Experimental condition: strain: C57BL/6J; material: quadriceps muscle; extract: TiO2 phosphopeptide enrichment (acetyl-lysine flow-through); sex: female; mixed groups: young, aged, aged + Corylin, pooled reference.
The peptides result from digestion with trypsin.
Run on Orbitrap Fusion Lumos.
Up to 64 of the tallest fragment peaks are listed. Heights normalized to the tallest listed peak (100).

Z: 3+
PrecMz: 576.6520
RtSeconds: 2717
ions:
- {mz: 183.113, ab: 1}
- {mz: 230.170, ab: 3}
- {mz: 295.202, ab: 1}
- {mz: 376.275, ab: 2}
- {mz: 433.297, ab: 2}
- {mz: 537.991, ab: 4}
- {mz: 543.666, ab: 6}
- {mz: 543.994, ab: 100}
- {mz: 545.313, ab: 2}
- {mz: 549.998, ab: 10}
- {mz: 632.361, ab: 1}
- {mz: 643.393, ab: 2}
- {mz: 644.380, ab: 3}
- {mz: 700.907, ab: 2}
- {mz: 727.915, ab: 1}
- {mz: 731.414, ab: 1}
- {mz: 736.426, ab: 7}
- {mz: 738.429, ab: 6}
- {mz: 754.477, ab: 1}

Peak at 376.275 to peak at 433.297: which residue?
The two peaks differ by 57.022; this matches glycine (G), residue mass 57.021.

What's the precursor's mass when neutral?
1726.934 Da, the result of (m/z minus 1.00728) times 3.

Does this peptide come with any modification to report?
Yes, namely a TMT 6/10/11-plex tag on the N-terminus, phosphorylation on S8 and a TMT 6/10/11-plex tag on K11.

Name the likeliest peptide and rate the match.
(tmt)-DSLVSQLS(ph)RGK(tmt) 0.95

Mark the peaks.
230.170: whole tag
295.202: y3²⁺
376.275: y1
433.297: y2
543.994: parent-H3PO4³⁺
545.313: b3
643.393: y10-H3PO4²⁺
644.380: b4
731.414: b5

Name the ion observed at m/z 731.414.
m/z 731.414 is b5: the first 5 residues (DSLVS), charge 1+.

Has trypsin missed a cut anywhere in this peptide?
The missed-cleavage count is 1, with no cut after R9.